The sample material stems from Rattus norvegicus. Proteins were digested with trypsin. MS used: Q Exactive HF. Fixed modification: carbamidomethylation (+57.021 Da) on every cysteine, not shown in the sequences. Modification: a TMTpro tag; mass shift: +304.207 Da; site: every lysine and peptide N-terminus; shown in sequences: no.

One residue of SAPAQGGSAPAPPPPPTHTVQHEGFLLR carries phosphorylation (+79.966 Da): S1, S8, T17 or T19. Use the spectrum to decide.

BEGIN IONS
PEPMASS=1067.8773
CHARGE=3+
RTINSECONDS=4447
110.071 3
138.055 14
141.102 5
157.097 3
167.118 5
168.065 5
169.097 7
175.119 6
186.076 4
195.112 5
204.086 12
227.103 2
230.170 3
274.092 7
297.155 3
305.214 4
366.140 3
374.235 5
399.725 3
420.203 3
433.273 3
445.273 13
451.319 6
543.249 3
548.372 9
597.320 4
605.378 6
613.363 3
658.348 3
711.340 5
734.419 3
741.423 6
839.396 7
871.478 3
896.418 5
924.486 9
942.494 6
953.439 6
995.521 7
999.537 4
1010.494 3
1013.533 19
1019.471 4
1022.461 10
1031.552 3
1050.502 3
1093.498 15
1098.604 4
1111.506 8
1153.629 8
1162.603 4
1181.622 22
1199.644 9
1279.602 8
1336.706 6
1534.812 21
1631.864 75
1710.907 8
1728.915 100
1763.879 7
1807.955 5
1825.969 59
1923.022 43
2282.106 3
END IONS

The site is S1, and the peptide is written S(ph)APAQGGSAPAPPPPPTHTVQHEGFLLR. The modification must be on S1, not on S8, to fit b5 at 839.396, b6 at 896.418 and b7 at 953.439. S1 fits y14 at 1631.864, y15 at 1728.915 and y16 at 1825.969; the alternative, T17, fails to. A modification at S1 accounts for y14 at 1631.864, y15 at 1728.915 and y16 at 1825.969, whereas one at T19 does not.

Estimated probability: 99%
Peak annotations: y1 +R (175.119) | y5 (605.378) | y6 +E (734.419) | y7 +H (871.478) | y8 +Q (999.537) | y9 +V (1098.604) | y10 +T (1199.644) | y11 +H (1336.706) | y13 +PT (1534.812) | y14 +P (1631.864) | y15 +P (1728.915) | y16 +P (1825.969) | y17 +P (1923.022) | b2 +S(ph)A (543.249) | b4 +PA (711.340) | b5 +Q (839.396) | b6 +G (896.418) | b7 +G (953.439) | b9 +SA (1111.506) | b11 +PA (1279.602) | y15-H2O (1710.907) | y16-H2O (1807.955) | b2-H3PO4 (445.273) | b4-H3PO4 (613.363) | b5-H3PO4 (741.423) | b8-H3PO4 (942.494) | b8-H2O (1022.461) | b9-H3PO4 (1013.533) | b9-H2O (1093.498) | b11-H3PO4 (1181.622) | int. AP-CO (141.102) | int. PP-CO (167.118) | int. AP (169.097) | int. PP (195.112) | int. PAQ (297.155) | imm H (110.071) | whole tag (305.214)